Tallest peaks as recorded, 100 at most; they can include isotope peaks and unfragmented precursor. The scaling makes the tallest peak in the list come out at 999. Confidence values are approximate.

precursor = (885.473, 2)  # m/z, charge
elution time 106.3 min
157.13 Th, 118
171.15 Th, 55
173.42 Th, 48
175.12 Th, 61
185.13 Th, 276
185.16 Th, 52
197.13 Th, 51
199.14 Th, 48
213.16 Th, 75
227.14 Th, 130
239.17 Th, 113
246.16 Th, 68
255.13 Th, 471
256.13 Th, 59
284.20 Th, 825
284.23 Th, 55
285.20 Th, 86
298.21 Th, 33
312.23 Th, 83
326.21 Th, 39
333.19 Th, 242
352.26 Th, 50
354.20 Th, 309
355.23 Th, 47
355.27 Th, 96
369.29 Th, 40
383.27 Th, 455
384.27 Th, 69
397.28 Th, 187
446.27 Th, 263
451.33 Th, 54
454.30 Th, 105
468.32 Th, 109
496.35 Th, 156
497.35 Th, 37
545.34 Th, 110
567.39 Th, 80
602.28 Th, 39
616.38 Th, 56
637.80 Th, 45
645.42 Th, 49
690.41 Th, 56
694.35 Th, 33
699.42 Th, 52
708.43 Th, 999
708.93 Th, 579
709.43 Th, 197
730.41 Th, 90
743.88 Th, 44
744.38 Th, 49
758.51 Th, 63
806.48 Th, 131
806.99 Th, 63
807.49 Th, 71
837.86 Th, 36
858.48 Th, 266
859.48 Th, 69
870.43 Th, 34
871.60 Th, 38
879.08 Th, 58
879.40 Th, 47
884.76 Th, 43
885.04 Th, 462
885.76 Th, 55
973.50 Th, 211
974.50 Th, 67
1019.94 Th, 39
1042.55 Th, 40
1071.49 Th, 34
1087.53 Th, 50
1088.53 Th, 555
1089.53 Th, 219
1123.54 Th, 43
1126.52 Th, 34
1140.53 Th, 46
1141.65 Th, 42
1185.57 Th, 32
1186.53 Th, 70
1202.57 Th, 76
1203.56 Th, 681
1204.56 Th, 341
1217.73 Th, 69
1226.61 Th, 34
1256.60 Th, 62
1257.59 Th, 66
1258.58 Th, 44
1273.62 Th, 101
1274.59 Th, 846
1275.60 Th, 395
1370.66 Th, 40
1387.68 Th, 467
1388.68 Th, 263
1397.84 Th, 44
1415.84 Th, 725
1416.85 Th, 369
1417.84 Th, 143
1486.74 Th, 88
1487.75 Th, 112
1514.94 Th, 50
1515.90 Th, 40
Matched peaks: 175.12 y1, 246.16 y2, 333.19 y3, 446.27 y4, 545.34 y5, 616.38 y6, 730.41 y7, 858.48 y8, 973.50 y9, 1088.53 y10, 1203.56 y11, 602.28 y11^2+, 1274.59 y12, 637.80 y12^2+, 1387.68 y13, 694.35 y13^2+, 1486.74 y14, 743.88 y14^2+, 185.13 b2, 284.20 b3, 383.27 b4, 496.35 b5, 567.39 b6, 1186.53 y11-NH3, 1256.60 y12-H2O, 1370.66 y13-NH3, 157.13 a2, 355.27 a4, 171.15 internal VV-CO, 185.16 internal LV-CO, 199.14 internal VV, 213.16 internal LV, 312.23 internal LVV, 285.20 b3 isotope, 384.27 b4 isotope, 497.35 b5 isotope, 744.38 y14^2+ isotope, 859.48 y8 isotope, 1089.53 y10 isotope, 1204.56 y11 isotope, 1275.60 y12 isotope, 1388.68 y13 isotope, 1487.75 y14 isotope
Assignment: ALVVLADN[Deamidated]DQNAVLSAR
Confidence: secure
Share of listed intensity explained: 54% | Backbone bonds with an ion: 15 of 16 | Stretches of unproven order: A1-L2

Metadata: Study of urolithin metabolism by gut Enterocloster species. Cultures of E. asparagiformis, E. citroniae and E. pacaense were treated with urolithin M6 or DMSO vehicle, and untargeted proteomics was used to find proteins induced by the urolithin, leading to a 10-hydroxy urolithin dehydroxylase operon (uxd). Recorded for this sample: material: cell lysate; treatment: vehicle (DMSO); time: 4 h. The digesting enzyme was trypsin. Note that the instrument was Orbitrap Fusion.